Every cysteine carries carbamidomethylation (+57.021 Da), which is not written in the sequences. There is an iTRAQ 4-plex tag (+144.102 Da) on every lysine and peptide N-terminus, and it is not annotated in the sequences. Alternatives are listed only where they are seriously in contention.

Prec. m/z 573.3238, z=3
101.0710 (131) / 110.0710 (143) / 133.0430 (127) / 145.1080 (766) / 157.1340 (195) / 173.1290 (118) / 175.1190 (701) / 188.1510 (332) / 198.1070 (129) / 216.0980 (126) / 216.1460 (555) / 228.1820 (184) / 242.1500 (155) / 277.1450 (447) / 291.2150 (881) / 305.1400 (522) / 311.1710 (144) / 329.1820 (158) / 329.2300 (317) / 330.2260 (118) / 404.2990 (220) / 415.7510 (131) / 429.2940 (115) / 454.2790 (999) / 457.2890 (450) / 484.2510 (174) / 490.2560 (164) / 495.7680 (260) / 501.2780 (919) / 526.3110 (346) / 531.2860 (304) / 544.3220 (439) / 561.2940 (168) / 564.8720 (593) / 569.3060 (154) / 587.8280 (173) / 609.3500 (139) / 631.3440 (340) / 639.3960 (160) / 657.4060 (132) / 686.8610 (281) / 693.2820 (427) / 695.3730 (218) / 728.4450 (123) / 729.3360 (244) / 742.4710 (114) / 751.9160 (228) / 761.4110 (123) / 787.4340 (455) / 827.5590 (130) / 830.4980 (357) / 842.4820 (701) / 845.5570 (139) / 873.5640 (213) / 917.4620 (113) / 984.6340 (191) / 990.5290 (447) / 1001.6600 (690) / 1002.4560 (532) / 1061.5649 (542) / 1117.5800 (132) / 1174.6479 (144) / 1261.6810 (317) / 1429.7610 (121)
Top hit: ALQSLACGKPTQR (99%)
Chemical formula: C67[13C]6H128N22[15N]2O21S
Calculated mass: 1716.9549 Da
Bonds covered: 9 of 12
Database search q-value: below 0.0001
Neutral mass: 1716.950 Da
Order not shown by the fragments: G8-K9, P10-Q12
Matched peaks:
  501.2780 y4+
  145.1080 cleaved tag
  175.1190 y1+
  216.1460 b1+
  1061.5649 y8+
  457.2890 b3+
  990.5290 y7+
  544.3220 b4+
  830.4980 y6+
  526.3110 b4-H2O+
  631.3440 y10++
  188.1510 a1+
  1261.6810 y10+
  329.2300 b2+
  531.2860 y8++
  686.8610 y11-NH3++
  495.7680 y7++
  751.9160 y12++
  695.3730 y11++
  484.2510 y4-NH3+
  587.8280 y9++
  561.2940 internal ACGK
  490.2560 internal CGK
  639.3960 b5-H2O+
  329.1820 internal LQS
  242.1500 internal LQ
  311.1710 internal LQS-H2O
  1174.6479 y9+
  609.3500 b9++
  657.4060 b5+
  415.7510 y6++
  101.0710 imm Q
  133.0430 imm C(cam)
  216.0980 internal QS
  728.4450 b6+
  330.2260 internal GK
  429.2940 a3+

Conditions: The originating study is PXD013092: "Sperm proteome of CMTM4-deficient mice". Source organism: Mus musculus. Enzyme: trypsin. Run on Q Exactive.